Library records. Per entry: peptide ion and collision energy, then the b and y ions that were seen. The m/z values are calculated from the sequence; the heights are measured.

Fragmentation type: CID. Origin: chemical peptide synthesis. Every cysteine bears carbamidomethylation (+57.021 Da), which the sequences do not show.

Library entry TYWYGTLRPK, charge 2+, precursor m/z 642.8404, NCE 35
    (671.420 999) y6
    (510.785 869) y8^2
    (834.483 849) y7
    (614.398 729) y5
    (1020.562 480) y8
    (1041.515 480) b8
    (451.198 300) b3
    (513.351 210) y4
    (569.788 190) b9^2
    (244.166 160) y2
    (265.118 160) b2
    (400.267 160) y3
    (592.317 160) y9^2
    (417.745 60) y7^2
    (772.330 50) b6
    (521.261 40) b8^2
    (1138.568 40) b9
    (885.414 30) b7

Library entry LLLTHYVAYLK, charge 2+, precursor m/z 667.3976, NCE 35
    (554.313 999) y9^2
    (994.536 624) y8
    (893.488 571) y7
    (610.856 535) y10^2
    (756.429 446) y6
    (1107.620 428) y9
    (447.248 357) y7^2
    (497.771 303) y8^2
    (1074.598 285) b9
    (1187.682 250) b10
    (227.175 214) b2
    (593.366 196) y5
    (423.260 178) y3
    (578.366 178) b5
    (911.535 178) b8
    (494.297 161) y4
    (537.803 143) b9^2
    (594.345 143) b10^2
    (741.429 107) b6
    (840.498 107) b7
    (441.307 89) b4
    (260.197 71) y2
    (340.259 71) b3
    (289.687 36) b5^2
    (371.218 36) b6^2
    (456.271 36) b8^2
    (297.186 18) y5^2

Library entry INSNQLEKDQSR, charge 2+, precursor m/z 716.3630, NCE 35
    (602.799 999) y10^2
    (633.331 811) y5
    (390.210 709) y3
    (659.821 637) y11^2
    (505.237 622) y4
    (762.374 608) y6
    (875.458 565) y7
    (1042.516 492) b9
    (559.283 188) y9^2
    (1204.592 188) y10
    (1003.517 159) y8
    (799.394 116) b7
    (557.268 101) b5
    (670.352 87) b6
    (1117.560 87) y9
    (262.151 72) y2
    (1170.575 72) b10
    (228.134 58) b2
    (429.209 58) b4
    (927.489 58) b8
    (521.762 43) b9^2
    (315.166 29) b3
    (1257.607 29) b11
    (585.791 14) b10^2
    (629.307 14) b11^2

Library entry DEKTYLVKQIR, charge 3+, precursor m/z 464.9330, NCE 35
    (574.861 999) y9^2
    (510.814 645) y8^2
    (544.357 387) y4
    (416.262 355) y3
    (643.425 129) y5
    (378.758 97) y6^2
    (750.367 97) b6
    (175.119 64) y1
    (245.077 64) b2
    (272.682 64) y4^2
    (288.203 64) y2
    (322.216 64) y5^2
    (637.283 64) b5
    (639.382 64) y10^2
    (849.435 64) b7
    (425.221 32) b7^2